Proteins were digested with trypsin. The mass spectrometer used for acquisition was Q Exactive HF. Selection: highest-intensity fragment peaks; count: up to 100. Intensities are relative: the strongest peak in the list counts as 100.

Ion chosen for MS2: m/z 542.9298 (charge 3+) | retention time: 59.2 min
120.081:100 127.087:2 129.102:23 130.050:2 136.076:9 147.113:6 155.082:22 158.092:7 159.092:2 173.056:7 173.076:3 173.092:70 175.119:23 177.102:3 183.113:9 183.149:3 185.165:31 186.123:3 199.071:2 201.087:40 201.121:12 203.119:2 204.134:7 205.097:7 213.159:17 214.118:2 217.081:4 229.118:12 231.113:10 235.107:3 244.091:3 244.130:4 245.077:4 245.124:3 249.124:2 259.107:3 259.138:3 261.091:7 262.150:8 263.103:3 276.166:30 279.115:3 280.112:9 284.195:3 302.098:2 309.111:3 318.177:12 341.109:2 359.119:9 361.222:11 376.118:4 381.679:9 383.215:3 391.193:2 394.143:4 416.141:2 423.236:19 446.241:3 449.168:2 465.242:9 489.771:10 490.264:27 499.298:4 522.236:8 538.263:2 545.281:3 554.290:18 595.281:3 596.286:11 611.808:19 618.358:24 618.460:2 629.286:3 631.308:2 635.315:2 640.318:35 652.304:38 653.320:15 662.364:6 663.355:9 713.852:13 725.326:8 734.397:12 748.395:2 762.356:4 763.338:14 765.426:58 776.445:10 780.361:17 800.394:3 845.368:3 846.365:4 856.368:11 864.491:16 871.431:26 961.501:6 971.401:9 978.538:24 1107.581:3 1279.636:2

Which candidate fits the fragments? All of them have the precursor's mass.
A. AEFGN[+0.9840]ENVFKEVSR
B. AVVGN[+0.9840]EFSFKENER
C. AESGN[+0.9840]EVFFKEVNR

A - AEFGN[+0.9840]ENVFKEVSR.

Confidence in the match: almost certain, 99%
Assigned peaks: 120.081: immonium F; 158.092: y1-NH3; 173.056: internal-GN[+0.9840]; 173.092: a2; 175.119: y1; 177.102: internal-FG-CO; 186.123: internal-NV-CO; 201.087: b2; 205.097: internal-FG; 214.118: internal-NV; 217.081: internal-N[+0.9840]E-CO; 229.118: internal-EV; 244.091: internal-EN; 245.077: internal-N[+0.9840]E; 245.124: y2-NH3; 262.150: y2; 302.098: internal-GN[+0.9840]E; 341.109: internal-N[+0.9840]EN-H2O; 359.119: internal-N[+0.9840]EN; 361.222: y3; 383.215: y6++; 416.141: internal-GN[+0.9840]EN; 449.168: internal-EFGN[+0.9840]; 489.771: y8++; 490.264: y4; 554.290: y9++; 611.808: y10++; 618.358: y5; 631.308: y11-H2O++; 640.318: y11++; 713.852: y12++; 748.395: y6-NH3; 765.426: y6; 864.491: y7; 978.538: y8; 1107.581: y9; 1279.636: y11